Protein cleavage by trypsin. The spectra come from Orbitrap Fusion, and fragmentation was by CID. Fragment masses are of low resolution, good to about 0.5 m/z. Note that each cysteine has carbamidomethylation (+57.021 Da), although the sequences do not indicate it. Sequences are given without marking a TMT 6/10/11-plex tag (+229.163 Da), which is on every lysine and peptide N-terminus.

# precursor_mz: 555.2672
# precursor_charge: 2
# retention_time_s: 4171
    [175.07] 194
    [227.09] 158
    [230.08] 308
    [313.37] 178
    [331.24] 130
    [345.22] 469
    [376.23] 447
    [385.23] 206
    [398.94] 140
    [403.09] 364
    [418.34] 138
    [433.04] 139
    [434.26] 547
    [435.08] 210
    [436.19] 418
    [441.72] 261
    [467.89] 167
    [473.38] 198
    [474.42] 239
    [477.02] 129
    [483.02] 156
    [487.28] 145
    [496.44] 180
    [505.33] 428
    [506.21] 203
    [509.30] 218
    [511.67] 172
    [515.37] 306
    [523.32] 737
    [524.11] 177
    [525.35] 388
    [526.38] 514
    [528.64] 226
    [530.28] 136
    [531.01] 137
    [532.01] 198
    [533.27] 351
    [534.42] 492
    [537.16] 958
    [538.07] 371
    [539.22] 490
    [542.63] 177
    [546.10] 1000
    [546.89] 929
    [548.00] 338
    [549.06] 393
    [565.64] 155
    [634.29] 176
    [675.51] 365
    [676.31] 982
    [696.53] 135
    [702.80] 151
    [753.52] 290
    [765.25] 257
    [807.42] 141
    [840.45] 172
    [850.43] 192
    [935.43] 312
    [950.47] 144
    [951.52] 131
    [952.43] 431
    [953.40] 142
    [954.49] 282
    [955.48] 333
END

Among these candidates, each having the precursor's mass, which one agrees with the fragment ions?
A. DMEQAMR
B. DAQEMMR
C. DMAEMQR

Answer C: DMAEMQR. Per candidate, the matched b and y ions number 6 for A, 4 for B and 9 for C.

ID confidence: 95%
Fragment ions:
y1: 175.07
b1: 345.22
y3: 434.26
y3 isotope: 435.08
p-H2O^2: 546.10
y5: 634.29
b4: 676.31
y6: 765.25
b5: 807.42
b6: 935.43